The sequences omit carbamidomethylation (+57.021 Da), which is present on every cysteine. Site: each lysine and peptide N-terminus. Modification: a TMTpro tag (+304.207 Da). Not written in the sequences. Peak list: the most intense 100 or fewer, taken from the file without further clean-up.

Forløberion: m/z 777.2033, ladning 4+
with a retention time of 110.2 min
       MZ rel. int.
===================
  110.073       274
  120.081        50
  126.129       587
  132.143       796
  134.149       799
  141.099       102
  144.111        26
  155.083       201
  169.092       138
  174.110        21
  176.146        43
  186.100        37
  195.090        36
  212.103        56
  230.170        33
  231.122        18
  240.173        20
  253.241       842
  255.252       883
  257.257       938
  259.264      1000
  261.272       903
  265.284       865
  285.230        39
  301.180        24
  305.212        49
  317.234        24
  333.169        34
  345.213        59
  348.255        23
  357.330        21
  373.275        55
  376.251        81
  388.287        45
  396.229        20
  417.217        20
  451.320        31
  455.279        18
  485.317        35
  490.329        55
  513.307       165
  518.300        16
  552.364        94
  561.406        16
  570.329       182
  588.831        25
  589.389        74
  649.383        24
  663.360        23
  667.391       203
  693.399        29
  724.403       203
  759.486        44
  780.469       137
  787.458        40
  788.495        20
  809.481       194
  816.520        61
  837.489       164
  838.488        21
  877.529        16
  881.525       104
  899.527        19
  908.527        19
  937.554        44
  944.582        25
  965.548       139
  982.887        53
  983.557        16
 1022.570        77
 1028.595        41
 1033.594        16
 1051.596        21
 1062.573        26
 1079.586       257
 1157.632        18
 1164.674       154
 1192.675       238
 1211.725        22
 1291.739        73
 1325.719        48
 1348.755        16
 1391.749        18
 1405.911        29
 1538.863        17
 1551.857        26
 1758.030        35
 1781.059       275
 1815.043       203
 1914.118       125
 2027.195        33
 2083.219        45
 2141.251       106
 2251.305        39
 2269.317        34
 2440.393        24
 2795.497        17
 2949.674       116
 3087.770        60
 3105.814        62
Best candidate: AHGPGLQGGLVGKPAEFTIDTK
How sure: 99%
Monoisotopic mass: 3104.7804 Da; Precursor mass error: +1.2 ppm; Share of listed intensity explained: 45%; Bonds covered: 19 of 21; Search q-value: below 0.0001; Measured neutral mass: 3104.784 Da; Residues whose order the peaks leave open: P14-A15, I19-D20
Peaks accounted for: immonium H (110.073), immonium F (120.081), tag reporter (126.129), tag reporter (132.143), tag reporter (134.149), int(GPG) (212.103), cleaved tag (305.212), a1 (348.255), b1 (376.251), y1 (451.320), a2 (485.317), b2 (513.307), y2 (552.364), b3 (570.329), b4-H2O (649.383), y9++ (663.360), b4 (667.391), b16+++ (693.399), b5 (724.403), y4 (780.469), b6 (837.489), b6 isotope (838.488), y5 (881.525), y11-NH3++ (899.527), a7 (937.554), b7 (965.548), b8 (1022.570), y6 (1028.595), y14-H2O++ (1033.594), a9 (1051.596), b9-NH3 (1062.573), b9 (1079.586), y7 (1157.632), a10 (1164.674), b10 (1192.675), b11 (1291.739), y9 (1325.719), b12 (1348.755), y10 (1758.030), b13 (1781.059), y11 (1815.043), y12 (1914.118), y13 (2027.195), y15 (2141.251), y16-H2O (2251.305), y16 (2269.317)

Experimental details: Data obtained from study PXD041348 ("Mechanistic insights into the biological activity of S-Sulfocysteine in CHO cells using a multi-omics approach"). The sample derives from Cricetulus griseus. Proteins were digested with trypsin. Instrument | timsTOF Pro.